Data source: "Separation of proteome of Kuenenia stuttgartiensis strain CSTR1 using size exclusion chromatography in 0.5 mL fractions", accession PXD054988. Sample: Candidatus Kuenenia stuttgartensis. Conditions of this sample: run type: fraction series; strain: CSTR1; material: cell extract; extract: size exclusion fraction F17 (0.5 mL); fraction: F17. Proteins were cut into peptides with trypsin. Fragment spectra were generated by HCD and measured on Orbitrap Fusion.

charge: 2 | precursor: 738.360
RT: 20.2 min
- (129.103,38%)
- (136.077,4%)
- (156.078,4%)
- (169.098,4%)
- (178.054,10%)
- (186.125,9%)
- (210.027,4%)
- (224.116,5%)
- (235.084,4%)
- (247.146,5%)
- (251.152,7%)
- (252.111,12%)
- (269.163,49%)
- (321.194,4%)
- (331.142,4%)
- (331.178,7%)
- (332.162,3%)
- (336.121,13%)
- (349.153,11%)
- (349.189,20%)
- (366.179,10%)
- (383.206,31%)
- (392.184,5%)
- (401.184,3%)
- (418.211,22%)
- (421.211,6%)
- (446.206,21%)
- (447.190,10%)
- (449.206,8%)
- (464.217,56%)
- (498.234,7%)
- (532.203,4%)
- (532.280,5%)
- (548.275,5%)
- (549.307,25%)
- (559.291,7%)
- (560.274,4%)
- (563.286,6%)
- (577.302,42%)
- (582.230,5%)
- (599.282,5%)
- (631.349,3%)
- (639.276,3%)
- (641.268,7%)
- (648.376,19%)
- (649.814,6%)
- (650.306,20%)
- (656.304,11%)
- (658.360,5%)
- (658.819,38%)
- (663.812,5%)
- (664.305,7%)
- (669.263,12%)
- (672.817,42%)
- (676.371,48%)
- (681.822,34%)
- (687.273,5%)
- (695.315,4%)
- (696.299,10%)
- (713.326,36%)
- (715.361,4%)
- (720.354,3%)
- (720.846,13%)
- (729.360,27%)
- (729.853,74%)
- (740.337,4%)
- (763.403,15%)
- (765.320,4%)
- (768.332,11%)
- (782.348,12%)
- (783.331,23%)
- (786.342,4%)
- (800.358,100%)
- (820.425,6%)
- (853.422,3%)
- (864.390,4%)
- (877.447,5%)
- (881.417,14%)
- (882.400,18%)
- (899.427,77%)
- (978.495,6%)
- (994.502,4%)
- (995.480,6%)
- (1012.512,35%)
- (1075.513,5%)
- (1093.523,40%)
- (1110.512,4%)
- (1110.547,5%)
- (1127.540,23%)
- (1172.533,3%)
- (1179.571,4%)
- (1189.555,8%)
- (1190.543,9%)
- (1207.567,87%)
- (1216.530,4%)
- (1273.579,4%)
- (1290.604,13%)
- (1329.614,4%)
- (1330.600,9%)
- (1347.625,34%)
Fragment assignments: 269.163 [y2+] | 383.206 [y3+] | 498.234 [y4+] | 599.282 [y5+] | 656.304 [y6+] | 713.326 [y7+] | 800.358 [y8+] | 899.427 [y9+] | 1012.512 [y10+] | 1127.540 [y11+] | 1290.604 [y12+] | 1347.625 [y13+] | 186.125 [b2+] | 349.189 [b3+] | 464.217 [b4+] | 577.302 [b5+] | 676.371 [b6+] | 763.403 [b7+] | 820.425 [b8+] | 877.447 [b9+] | 978.495 [b10+] | 1093.523 [b11+] | 1207.567 [b12+] | 672.817 [b13++] | 251.152 [y2-H2O+] | 366.179 [y3-NH3+] | 639.276 [y6-NH3+] | 695.315 [y7-H2O+] | 696.299 [y7-NH3+] | 782.348 [y8-H2O+] | 783.331 [y8-NH3+] | 881.417 [y9-H2O+] | 882.400 [y9-NH3+] | 994.502 [y10-H2O+] | 995.480 [y10-NH3+] | 1110.512 [y11-NH3+] | 1273.579 [y12-NH3+] | 1329.614 [y13-H2O+] | 1330.600 [y13-NH3+] | 169.098 [b2-NH3+] | 331.178 [b3-H2O+] | 332.162 [b3-NH3+] | 446.206 [b4-H2O+] | 447.190 [b4-NH3+] | 559.291 [b5-H2O+] | 560.274 [b5-NH3+] | 658.360 [b6-H2O+] | 1075.513 [b11-H2O+] | 1189.555 [b12-H2O+] | 1190.543 [b12-NH3+] | 663.812 [b13-H2O++] | 664.305 [b13-NH3++] | 321.194 [a3+] | 549.307 [a5+] | 648.376 [a6+] | 1179.571 [a12+] | 729.360 [p-H2O++] | 729.853 [p-NH3++] | 224.116 [internal-NH-CO] | 252.111 [internal-NH] | 336.121 [internal-GYD] | 392.184 [internal-YDI] | 449.206 [internal-GYDI] | 136.077 [immonium Y]
Peptide candidates:
* KGYDIVSGGTDNHL (prob. 0.99)
Mods: none
Chemical formula: C63H98N18O23
Theoretical neutral mass: 1474.7052 Da
Bonds covered: 13 of 13
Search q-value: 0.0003
Organism: Kuenenia stuttgartiensis
Measured neutral mass: 1474.705 Da
Cleavage: one end was not made by the enzyme
Order not fixed by the main ion series: none